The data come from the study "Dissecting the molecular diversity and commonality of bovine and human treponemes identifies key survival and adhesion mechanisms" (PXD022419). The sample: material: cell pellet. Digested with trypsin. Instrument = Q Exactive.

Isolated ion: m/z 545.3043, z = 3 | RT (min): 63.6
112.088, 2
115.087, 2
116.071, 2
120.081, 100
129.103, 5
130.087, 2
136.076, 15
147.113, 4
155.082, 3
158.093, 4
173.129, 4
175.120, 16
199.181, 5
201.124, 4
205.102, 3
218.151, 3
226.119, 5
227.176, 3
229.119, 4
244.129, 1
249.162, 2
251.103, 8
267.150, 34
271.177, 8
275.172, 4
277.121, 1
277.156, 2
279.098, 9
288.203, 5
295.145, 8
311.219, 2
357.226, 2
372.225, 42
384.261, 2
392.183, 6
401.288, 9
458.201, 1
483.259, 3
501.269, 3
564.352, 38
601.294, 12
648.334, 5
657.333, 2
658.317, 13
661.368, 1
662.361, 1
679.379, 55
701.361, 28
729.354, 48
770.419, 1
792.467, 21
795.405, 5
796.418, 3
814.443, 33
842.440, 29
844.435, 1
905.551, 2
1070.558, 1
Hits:
1) TVREDGALIDYLLR	99%
Mods: none
Molecular formula: C72H120N20O23
Calculated mass: 1632.8835 Da
Share of listed intensity explained: 61%
Bond coverage: 11 of 13
Source protein: Flavin-dependent thymidylate synthase (thyX, A0AAE6IWR5)
Observed mass: 1632.891 Da
Stretches of unproven order: T1-V2, E4-D5
Matched peaks: y1 175.120, y2 288.203, y3 401.288, y4 564.352, y5 679.379, y6 792.467, y7 905.551, b2 201.124, b3 357.226, b5 601.294, b6 658.317, b7 729.354, b8 842.440, b10 1070.558, y1-NH3 158.093, y2-NH3 271.177, y3-NH3 384.261, y5-H2O 661.368, a2 173.129, a7 701.361, a8 814.443, internal-LI-CO 199.181, internal-LI 227.176, internal-ID 229.119, internal-YL-CO 249.162, internal-DY-CO 251.103, internal-YL 277.156, internal-DY 279.098, internal-IDY 392.183, internal-REDG 458.201, imm. R-NH3 112.088, imm. Y 136.076
Another precursor seems to contribute: FFFFEPGAK/2 at m/z 545.28, with y1 147.113, y2 218.151, y3 275.172, b2 295.145, y4 372.225, y5 501.269, y6 648.334, y7 795.405